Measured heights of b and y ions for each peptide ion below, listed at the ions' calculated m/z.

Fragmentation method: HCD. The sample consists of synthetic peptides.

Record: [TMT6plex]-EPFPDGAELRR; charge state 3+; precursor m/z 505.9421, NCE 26
175.12	6	y1+
222.66	8	y3++
331.22	2	y2+
351.21	100	y6++
359.21	10	b1+
444.30	1	y3+
456.27	4	b2+
457.25	4	y8++
579.31	13	y10++
603.33	13	b3+
671.35	11	b10++
701.41	1	y6+
815.41	33	b5+
816.43	11	y7+
872.44	1	b6+
1072.51	2	b8+

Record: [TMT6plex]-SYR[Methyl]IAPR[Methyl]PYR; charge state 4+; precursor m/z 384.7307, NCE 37
175.12	46	y1+
218.12	10	y3++
303.18	19	y4++
317.20	34	b1+
325.69	89	b3++
338.18	39	y2+
351.71	49	y5++
352.89	4	y8+++
367.90	10	b7+++
382.24	35	b4++
387.22	88	y6++
407.24	11	y9+++
417.76	100	b5++
435.24	100	y3+
443.77	93	y7++
466.28	6	b6++
480.27	24	b2+
605.35	5	y4+

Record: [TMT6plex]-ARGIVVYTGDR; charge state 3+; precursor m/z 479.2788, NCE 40
175.12	100	y1+
229.16	19	b2++
257.67	19	b3++
301.21	11	b1+
314.21	12	b4++
347.17	16	y3+
363.74	39	b5++
413.28	42	b6++
448.22	47	y4+
494.81	23	b7++
514.33	4	b3+
545.33	9	b8++
573.85	8	b9++
611.28	71	y5+
627.41	11	b4+
631.36	25	b10++
710.35	38	y6+
726.48	25	b5+
809.42	14	y7+
825.55	13	b6+
979.52	10	y9+
988.61	6	b7+

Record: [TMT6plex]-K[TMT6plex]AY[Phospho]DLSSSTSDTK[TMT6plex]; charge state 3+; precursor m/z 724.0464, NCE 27
294.22	10	b1++
376.28	18	y1+
477.32	65	y2+
508.76	100	b4++
565.31	37	b5++
592.35	25	y3+
608.82	30	b6++
652.34	22	b7++
679.38	44	y4+
695.85	23	b8++
746.38	23	b9++
780.43	29	y5+
789.89	13	b10++
847.41	72	b11++
867.46	14	y6+
897.93	6	b12++
954.49	14	y7+
1041.53	11	y8+
1154.61	24	y9+